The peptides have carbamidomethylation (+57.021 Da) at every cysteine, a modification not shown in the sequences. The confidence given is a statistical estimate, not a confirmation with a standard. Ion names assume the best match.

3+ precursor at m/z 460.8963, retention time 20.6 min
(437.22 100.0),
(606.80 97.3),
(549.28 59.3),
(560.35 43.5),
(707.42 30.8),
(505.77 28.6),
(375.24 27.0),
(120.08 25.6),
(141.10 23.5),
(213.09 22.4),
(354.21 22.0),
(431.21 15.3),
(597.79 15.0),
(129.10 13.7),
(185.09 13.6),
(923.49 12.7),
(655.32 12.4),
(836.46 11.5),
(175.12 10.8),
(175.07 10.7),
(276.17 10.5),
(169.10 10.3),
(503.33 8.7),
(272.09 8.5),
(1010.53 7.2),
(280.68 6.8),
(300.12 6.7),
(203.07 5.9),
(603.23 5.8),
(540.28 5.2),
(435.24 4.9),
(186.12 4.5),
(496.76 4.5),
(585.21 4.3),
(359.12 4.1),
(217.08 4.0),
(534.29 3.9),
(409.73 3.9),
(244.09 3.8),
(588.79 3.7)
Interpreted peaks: 175.12 = y1+ +R | 276.17 = y2+ +T | 375.24 = y3+ +V | 503.33 = y4+ +K | 560.35 = y5+ +G | 280.68 = y5++ | 707.42 = y6+ +F | 354.21 = y6++ | 836.46 = y7+ +E | 923.49 = y8+ +S | 1010.53 = y9+ +S | 505.77 = y9++ | 549.28 = y10++ +S | 606.80 = y11++ +D | 655.32 = y12++ +P | 437.22 = y12+++ | 169.10 = b2+ +AP | 409.73 = y7-H2O++ | 496.76 = y9-H2O++ | 540.28 = y10-H2O++ | 597.79 = y11-H2O++ | 141.10 = a2+ | 175.07 = int SS | 185.09 = int PD-CO | 186.12 = int GK | 203.07 = int DS | 213.09 = int PD | 217.08 = int SE | 300.12 = int PDS | 603.23 = int PDSSSE | 120.08 = Imm-F
Putative peptide: APDSSSEFGKVTR (99%)
Calculated monoisotopic mass: 1379.6681 Da; Precursor error: -0.8 ppm; Share of listed intensity explained: 91%; Cleavages seen: 12 of 12

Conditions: The sample: run type: standard. MS2 fragmentation method: HCD. The peptides are synthetic standards.